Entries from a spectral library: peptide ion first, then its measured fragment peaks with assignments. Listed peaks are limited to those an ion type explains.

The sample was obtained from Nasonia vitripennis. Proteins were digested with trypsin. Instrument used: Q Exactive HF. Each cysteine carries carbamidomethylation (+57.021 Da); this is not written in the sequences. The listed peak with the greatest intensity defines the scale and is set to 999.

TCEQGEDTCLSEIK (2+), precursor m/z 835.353
129.102	851	y1-H2O
147.112	417	y1
262.085	960	b2
391.126	308	b3
476.270	319	y4
749.387	241	y6
850.427	291	y7
965.456	375	y8
1151.519	999	y10
1262.549	344	y11-NH3
1279.583	295	y11
1408.618	398	y12
Posterior probability: 99%